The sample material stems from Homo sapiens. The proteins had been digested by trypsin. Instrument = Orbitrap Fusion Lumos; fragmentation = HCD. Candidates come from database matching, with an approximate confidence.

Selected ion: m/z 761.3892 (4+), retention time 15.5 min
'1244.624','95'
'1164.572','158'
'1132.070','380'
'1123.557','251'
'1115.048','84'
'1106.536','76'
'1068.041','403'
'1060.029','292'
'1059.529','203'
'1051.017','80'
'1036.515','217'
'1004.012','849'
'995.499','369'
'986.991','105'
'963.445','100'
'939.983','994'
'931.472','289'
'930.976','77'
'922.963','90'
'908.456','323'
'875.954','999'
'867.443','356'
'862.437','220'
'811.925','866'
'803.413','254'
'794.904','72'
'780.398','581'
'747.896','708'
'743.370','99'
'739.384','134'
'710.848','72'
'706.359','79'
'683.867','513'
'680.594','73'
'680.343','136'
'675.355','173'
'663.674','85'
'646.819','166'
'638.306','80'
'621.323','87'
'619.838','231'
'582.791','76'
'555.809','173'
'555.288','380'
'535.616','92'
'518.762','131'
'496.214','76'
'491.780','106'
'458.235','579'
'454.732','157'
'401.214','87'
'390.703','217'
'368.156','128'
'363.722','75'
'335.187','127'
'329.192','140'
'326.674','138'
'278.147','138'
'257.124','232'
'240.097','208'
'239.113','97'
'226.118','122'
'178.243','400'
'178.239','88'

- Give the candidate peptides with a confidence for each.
  KAGGSGPPQQQQQQQQQQQQQAVARPGR
Confidence: confident

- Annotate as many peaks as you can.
  - int. PQ, 226.118
- int. QQ, 257.124
- b7++, 278.147
- b8++, 326.674
- y3+, 329.192
- y7++, 363.722
- b9++, 390.703
- b5+, 401.214
- b10++, 454.732
- b6+, 458.235
- y9++, 491.780
- b11++, 518.762
- b7+, 555.288
- y10++, 555.809
- b12++, 582.791
- y11++, 619.838
- b13-NH3++, 638.306
- b13++, 646.819
- y12-NH3++, 675.355
- y12++, 683.867
- b14++, 710.848
- y13-NH3++, 739.384
- y13++, 747.896
- b9+, 780.398
- y14-NH3++, 803.413
- y14++, 811.925
- y22+++, 862.437
- y15-NH3++, 867.443
- y15++, 875.954
- b10+, 908.456
- y16-NH3++, 931.472
- y16++, 939.983
- y17-NH3++, 995.499
- y17++, 1004.012
- b11+, 1036.515
- y18-NH3++, 1059.529
- y18-NH3++ isotope, 1060.029
- y18++, 1068.041
- y19-NH3++, 1123.557
- y19++, 1132.070
- b12+, 1164.572
- y21++, 1244.624

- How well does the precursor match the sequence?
  The m/z should be 761.3886 in theory, so the error is +0.8 ppm.

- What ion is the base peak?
  For m/z 875.954, the assignment is y15++: the last 15 residues (QQQQQQQQAVARPGR), charge 2+.

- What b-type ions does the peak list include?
  b5, b6, b7, b8, b9, b10, b11, b12, b13 and b14.